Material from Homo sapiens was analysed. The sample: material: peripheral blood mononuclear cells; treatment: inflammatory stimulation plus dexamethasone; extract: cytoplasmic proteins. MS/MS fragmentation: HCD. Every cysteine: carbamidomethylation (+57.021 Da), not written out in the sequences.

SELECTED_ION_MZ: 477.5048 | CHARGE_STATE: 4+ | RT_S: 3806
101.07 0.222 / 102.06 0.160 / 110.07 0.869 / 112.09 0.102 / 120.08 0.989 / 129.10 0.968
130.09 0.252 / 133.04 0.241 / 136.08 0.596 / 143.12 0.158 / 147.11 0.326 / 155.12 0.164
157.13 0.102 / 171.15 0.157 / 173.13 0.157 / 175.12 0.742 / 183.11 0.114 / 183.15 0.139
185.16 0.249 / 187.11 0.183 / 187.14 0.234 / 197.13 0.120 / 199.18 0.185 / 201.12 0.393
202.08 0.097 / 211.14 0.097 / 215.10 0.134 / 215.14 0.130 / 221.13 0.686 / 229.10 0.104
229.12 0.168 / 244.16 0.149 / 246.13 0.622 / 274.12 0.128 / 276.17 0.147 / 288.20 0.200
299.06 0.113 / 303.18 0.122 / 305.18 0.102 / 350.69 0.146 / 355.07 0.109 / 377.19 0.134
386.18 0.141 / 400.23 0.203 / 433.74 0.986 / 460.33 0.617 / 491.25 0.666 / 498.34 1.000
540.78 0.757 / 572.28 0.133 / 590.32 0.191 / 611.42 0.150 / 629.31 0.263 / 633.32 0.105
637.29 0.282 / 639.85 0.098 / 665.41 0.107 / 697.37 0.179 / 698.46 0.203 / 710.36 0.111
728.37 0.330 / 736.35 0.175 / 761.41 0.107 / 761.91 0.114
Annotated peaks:
mz,ion
175.12,y1
377.19,y5^2
433.74,y6^2
491.25,y7^2
540.78,y8^2
590.32,y9^2
639.85,y10^2
697.37,y11^2
761.41,y12^2
386.18,b3
728.37,b6
637.29,y4-17
736.35,y5-17
710.36,b6-18
221.13,a2
187.11,int. DV-28
201.12,int. DL-28
215.10,int. DV
229.12,int. DL
110.07,immonium H
112.09,immonium R-17
120.08,immonium F
133.04,immonium C(cam)
136.08,immonium Y
761.91,y12^2+i
Top hit: TFHKDVVVDLVCYRR
Estimated confidence: near certain
Alternatives: none
Mods: only the fixed ones
Calculated mass: 1905.9883 Da
Mass error: +0.9 ppm
Explained intensity: 52%
Cleavages seen: 9 of 14
Organism: Homo sapiens
Residues whose order the peaks leave open: T1-H3, V11-R14